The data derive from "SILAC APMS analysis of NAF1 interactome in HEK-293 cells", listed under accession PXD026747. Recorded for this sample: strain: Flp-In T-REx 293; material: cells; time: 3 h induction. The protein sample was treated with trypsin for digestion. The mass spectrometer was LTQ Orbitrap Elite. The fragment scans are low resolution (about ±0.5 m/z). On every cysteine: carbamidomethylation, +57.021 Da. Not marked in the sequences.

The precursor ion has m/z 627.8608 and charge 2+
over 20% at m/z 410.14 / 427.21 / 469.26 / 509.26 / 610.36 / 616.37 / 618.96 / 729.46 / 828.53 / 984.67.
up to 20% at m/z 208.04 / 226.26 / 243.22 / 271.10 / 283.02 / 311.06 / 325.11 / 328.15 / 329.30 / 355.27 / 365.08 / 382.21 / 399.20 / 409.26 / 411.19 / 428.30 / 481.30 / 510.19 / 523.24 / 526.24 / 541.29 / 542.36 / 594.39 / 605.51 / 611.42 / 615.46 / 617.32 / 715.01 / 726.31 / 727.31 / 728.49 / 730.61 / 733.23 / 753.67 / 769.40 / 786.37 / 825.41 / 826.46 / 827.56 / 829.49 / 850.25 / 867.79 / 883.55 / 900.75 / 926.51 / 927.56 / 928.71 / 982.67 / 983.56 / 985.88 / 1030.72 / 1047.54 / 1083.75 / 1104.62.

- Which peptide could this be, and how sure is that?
  - GNVGVVLFNFGK(+4.03) (confident, 99%)

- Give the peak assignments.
  355.27 y(3)+, 469.26 y(4)+, 616.37 y(5)+, 729.46 y(6)+, 828.53 y(7)+, 927.56 y(8)+, 984.67 y(9)+, 1083.75 y(10)+, 542.36 y(10)++, 271.10 b(3)+, 328.15 b(4)+, 427.21 b(5)+, 526.24 b(6)+, 786.37 b(8)+, 1047.54 b(10)+, 1104.62 b(11)+, 311.06 b(4)-NH3+, 409.26 b(5)-H2O+, 410.14 b(5)-NH3+, 509.26 b(6)-NH3+, 769.40 b(8)-NH3+, 883.55 b(9)-NH3+, 243.22 a(3)+, 399.20 a(5)+, 618.96 precursor-H2O++, 411.19 b(5)-NH3+ M+1, 428.30 b(5)+ M+1, 510.19 b(6)-NH3+ M+1, 617.32 y(5)+ M+1, 730.61 y(6)+ M+1, 829.49 y(7)+ M+1, 928.71 y(8)+ M+1

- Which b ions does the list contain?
  b3, b4, b5, b6, b8, b10 and b11.

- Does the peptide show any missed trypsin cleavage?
  No, none.